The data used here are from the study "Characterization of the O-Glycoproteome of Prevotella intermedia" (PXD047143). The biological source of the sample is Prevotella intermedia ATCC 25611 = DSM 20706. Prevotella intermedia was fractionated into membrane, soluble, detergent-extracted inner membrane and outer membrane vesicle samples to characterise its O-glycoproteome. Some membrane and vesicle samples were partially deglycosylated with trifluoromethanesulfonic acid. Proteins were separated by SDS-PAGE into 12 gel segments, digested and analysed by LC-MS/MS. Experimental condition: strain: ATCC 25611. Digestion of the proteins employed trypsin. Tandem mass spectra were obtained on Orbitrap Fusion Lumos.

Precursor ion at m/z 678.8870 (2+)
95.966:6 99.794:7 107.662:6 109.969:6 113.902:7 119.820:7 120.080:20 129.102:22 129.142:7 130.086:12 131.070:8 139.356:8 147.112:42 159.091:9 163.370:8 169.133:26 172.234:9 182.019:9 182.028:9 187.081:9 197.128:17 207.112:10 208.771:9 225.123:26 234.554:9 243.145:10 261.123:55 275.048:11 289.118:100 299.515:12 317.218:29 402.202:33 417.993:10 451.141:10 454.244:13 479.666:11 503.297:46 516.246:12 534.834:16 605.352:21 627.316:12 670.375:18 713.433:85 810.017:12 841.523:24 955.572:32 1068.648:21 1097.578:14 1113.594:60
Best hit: (+26.02)-FDLNKPIWGIK (confidence 0.70)
Precursor neutral mass: 1355.759 Da
What each peak is:
imm F 120.08
y1-H2O 129.10
y1-NH3 130.09
y1 147.11
imm W 159.09
int NK 243.15
a2 261.12
b2 289.12
y3 317.22
b3 402.20
int PIWG 454.24
y4 503.30
b4 516.25
y9^2 534.83
b5-NH3 627.32
precursor-NH3^2 670.38
y6 713.43
y7 841.52
y8 955.57
y9 1068.65
b9 1097.58